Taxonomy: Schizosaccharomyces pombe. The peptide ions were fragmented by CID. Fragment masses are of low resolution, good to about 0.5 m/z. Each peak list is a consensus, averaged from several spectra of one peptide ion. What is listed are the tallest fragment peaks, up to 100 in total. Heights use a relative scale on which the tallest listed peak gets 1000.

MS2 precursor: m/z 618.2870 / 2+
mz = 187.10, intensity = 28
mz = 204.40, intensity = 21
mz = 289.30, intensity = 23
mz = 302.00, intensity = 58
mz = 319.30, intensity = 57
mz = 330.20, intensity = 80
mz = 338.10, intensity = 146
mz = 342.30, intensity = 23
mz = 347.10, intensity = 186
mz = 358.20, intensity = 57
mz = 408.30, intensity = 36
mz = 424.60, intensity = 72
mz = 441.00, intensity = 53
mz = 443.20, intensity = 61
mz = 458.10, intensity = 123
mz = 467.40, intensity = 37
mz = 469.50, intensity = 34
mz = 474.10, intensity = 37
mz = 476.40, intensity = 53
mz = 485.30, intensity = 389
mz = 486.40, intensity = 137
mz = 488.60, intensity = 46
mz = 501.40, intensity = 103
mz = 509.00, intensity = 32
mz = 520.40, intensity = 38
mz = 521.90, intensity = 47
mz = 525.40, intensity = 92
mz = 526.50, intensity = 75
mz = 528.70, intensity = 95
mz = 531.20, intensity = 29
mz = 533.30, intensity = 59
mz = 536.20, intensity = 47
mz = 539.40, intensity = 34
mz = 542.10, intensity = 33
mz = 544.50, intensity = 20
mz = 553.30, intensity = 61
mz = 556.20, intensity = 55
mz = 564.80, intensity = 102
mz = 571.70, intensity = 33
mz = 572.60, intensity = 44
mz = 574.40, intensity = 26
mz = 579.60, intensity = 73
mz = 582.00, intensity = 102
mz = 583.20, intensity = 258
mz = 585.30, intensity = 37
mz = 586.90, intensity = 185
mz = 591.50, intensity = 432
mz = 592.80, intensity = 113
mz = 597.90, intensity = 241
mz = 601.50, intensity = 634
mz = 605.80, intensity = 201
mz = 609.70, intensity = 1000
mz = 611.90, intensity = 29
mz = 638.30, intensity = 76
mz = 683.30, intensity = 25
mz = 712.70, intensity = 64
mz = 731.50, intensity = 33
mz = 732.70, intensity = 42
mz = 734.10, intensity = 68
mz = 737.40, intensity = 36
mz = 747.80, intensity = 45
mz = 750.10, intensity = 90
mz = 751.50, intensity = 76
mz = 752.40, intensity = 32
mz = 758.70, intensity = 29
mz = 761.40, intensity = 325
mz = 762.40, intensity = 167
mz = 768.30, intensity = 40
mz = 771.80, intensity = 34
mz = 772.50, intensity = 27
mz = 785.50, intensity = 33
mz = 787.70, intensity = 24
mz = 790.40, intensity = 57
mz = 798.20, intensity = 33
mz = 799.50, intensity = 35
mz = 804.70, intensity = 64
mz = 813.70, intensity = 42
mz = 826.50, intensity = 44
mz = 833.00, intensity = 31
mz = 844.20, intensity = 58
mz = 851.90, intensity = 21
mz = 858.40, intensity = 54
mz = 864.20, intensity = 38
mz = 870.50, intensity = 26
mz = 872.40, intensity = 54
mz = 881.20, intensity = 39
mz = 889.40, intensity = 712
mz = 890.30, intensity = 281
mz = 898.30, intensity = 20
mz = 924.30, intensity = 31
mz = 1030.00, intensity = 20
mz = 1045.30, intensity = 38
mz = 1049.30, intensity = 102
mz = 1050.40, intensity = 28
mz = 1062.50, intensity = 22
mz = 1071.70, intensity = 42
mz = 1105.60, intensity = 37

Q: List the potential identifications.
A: WC[Carbamidomethyl]QYIFYR [firm]

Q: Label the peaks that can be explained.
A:
m/z 338.10: y2
m/z 347.10: b2
m/z 458.10: b3-NH3
m/z 485.30: y3
m/z 486.40: y3 isotope
m/z 525.40: y7(2+)
m/z 609.70: precursor-H2O(2+)
m/z 638.30: b4
m/z 761.40: y5
m/z 762.40: y5 isotope
m/z 872.40: y6-NH3
m/z 889.40: y6
m/z 890.30: y6 isotope
m/z 898.30: b6
m/z 1049.30: y7
m/z 1050.40: y7 isotope

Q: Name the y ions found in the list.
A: y2, y3, y5, y6 and y7.

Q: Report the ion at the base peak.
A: The peak at m/z 609.70 is precursor-H2O(2+): the whole peptide after loss of water.

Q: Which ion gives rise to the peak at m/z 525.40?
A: m/z 525.40 is identified as y7(2+), representing the last 7 residues (CQYIFYR), charge 2+.

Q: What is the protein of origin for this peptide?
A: Protein cwh43 (cwh43, Q9HDZ2), residues 889 to 896.